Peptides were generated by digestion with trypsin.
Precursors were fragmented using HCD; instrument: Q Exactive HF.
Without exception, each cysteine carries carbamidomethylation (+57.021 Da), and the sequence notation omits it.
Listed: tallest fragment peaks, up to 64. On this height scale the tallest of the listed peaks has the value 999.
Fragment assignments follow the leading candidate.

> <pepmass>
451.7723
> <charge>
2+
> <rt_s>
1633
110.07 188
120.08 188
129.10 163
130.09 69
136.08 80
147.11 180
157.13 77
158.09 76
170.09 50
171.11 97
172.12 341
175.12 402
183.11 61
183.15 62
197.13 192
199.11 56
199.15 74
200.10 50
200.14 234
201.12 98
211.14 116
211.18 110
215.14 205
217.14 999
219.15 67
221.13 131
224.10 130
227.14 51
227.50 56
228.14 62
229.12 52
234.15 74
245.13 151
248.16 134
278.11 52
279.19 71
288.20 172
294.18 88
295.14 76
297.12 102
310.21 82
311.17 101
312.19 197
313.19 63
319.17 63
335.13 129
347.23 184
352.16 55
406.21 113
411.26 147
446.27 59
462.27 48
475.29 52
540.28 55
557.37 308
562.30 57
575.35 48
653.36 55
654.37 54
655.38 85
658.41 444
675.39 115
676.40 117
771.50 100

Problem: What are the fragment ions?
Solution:
129.10,y1-H2O
130.09,y1-NH3
147.11,y1
217.14,a2
245.13,b2
248.16,y2
279.19,y5²⁺
294.18,internal ITP-H2O
310.21,internal PLV
312.19,internal ITP
347.23,y3
411.26,internal TPLV
557.37,y5
655.38,b6
658.41,y6
771.50,y7

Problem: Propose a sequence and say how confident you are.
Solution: MITPLVTK
P(correct): 0.99